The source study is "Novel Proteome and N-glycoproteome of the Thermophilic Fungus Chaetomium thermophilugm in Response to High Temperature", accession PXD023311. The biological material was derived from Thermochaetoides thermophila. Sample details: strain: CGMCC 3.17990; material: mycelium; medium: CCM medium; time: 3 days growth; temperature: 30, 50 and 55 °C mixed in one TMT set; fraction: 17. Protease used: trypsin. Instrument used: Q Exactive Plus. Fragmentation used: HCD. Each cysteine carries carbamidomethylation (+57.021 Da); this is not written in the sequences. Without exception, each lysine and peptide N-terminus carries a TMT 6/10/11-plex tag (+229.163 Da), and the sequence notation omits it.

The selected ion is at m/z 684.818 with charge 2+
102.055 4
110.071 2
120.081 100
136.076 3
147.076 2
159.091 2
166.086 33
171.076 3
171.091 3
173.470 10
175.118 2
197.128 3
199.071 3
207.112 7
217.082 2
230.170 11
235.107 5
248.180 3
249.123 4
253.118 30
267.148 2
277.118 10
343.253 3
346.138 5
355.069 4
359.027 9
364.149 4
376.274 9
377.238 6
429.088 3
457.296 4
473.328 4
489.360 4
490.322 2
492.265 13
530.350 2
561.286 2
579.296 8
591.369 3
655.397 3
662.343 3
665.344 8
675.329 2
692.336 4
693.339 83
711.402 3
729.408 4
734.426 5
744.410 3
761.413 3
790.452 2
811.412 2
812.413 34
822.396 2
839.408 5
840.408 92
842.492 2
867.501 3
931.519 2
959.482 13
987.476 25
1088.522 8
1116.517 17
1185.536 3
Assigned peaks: 166.09: y1 +F; 253.12: y2 +S; 377.24: b1 +F; 492.27: b2 +D; 579.30: b3 +S; 693.34: b4 +N; 840.41: b5 +F; 987.48: b6 +F; 1116.52: b7 +E; 235.11: y2-H2O; 364.15: y3-H2O; 561.29: b3-H2O; 675.33: b4-H2O; 822.40: b5-H2O; 1185.54: b8-H2O; 665.34: a4; 812.41: a5; 959.48: a6; 1088.52: a7; 199.07: ES-H2O internal; 217.08: ES internal; 249.12: FE-CO internal; 277.12: FE internal; 102.06: immonium E; 120.08: immonium F; 230.17: whole tag
What it could be:
- FDSNFFESF - 99%
Mods: only the fixed ones | Chemical formula: C63[13C]4H86N11[15N]O19 | Calculated mass: 1367.6237 Da | Explained intensity: 79% | Source protein: Putative cell wall protein (CTHT_0063570, G0SEF6) | Location: 224-232 | Precursor neutral mass: 1367.621 Da | Order not fixed by the main ion series: none